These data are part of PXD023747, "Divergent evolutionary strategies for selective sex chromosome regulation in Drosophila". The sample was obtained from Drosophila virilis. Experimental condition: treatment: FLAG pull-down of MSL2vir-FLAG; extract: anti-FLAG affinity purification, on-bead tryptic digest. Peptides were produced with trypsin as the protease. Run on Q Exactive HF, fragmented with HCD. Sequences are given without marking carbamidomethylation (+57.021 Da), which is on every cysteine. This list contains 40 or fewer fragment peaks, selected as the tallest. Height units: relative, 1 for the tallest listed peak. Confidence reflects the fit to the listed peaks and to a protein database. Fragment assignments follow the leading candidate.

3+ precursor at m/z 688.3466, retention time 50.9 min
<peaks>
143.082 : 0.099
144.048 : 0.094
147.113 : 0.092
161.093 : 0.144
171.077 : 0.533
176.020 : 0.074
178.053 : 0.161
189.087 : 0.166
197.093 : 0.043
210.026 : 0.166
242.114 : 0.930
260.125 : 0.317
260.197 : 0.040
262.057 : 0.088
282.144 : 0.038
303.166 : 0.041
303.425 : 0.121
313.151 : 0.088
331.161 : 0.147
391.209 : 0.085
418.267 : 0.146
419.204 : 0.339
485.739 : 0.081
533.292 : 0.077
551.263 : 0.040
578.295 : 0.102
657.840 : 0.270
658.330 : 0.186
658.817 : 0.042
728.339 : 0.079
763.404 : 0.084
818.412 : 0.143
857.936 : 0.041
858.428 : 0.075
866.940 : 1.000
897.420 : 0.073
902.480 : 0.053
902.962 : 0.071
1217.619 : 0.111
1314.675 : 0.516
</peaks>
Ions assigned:
147.113	y1 +K
260.197	y2 +I
418.267	y4 +AS
533.292	y5 +D
763.404	y7 +MV
1217.619	y11
1314.675	y12 +P
657.840	y12^2
818.412	y15^2 +PSH
866.940	y16^2 +P
189.087	b2 +ST
260.125	b3 +A
331.161	b4 +A
857.936	y16-18^2
858.428	y16-17^2
171.077	b2-18
242.114	b3-18
313.151	b4-18
161.093	a2
303.166	a4
143.082	internal AA
282.144	internal PPS
419.204	internal PPSH
Best match: STAAPPSHPPTQQMVDASIK
Estimated probability: 99%
Calculated mass: 2062.0153 Da
Bond coverage: 11 of 19
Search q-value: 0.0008
Observed mass: 2062.018 Da